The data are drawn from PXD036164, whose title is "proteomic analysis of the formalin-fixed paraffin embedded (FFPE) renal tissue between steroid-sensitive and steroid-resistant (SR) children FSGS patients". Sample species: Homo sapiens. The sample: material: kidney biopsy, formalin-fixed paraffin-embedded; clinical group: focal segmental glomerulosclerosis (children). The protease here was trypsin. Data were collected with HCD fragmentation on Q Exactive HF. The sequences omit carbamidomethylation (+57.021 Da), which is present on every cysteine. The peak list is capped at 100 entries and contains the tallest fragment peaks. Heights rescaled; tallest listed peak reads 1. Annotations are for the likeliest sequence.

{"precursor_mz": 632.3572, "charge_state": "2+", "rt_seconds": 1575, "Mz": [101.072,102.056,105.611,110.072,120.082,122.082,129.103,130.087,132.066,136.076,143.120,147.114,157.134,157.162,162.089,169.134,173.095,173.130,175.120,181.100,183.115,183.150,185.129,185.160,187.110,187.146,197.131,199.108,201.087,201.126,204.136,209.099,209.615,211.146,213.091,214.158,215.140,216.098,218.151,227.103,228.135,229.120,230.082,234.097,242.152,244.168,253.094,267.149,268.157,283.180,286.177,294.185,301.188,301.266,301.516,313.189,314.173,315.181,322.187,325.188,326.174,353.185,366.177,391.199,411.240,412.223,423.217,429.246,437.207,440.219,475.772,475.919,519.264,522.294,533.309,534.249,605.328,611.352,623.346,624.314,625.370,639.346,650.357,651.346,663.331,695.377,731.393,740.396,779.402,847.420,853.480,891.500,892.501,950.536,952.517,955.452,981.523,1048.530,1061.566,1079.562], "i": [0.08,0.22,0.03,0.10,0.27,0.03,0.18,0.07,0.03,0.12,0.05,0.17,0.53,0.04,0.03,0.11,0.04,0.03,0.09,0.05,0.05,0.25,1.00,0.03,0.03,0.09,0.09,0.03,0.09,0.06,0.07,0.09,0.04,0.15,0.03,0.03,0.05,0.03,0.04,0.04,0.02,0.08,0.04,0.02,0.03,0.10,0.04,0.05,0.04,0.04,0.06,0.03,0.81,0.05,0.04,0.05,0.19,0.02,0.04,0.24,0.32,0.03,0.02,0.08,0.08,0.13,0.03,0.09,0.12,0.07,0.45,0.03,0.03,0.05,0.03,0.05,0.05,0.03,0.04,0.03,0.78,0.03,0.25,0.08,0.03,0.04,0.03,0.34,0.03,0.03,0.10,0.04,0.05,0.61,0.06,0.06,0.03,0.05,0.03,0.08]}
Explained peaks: imm Q = 101.07; imm E = 102.06; y1-18 = 129.10; y1-17 = 130.09; y1 = 147.11; a2 = 157.13; int PV-28 = 169.13; int AE-28 = 173.10; int PL-28 = 183.15; b2 = 185.13; y2-17 = 187.11; int PV = 197.13; int EP-28 = 199.11; int AE = 201.09; int LD-28 = 201.13; y2 = 204.14; int PL = 211.15; int EP = 227.10; int VQ = 228.14; int LD = 229.12; y3-18 = 283.18; a3 = 286.18; y3 = 301.19; y6(2+) = 313.19; b3 = 314.17; int PVQ = 325.19; int PLD = 326.17; y4-18 = 411.24; y4-17 = 412.22; y4 = 429.25; int DPVQ = 440.22; y9(2+) = 475.77; int PLDPV = 522.29; parent-18(2+) = 623.35; y6 = 625.37; int PLDPVQ = 650.36; y7 = 740.40; y8 = 853.48; y9 = 950.54; y10-18 = 1061.57
Match: LAEPLDPVQPGK
Assignment confidence: 99%
Mods: none | Chemical formula: C57H94N14O18 | Monoisotopic mass: 1262.6871 Da | Intensity explained: 73% | Backbone bonds with an ion: 9 of 11 | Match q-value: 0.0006 | From protein: Cytoplasmic aconitate hydratase (ACO1, P21399) | Organism: Homo sapiens | Observed mass: 1262.700 Da | Cleavage: one end was not made by the enzyme | Stretches of unproven order: L1-A2, P7-V8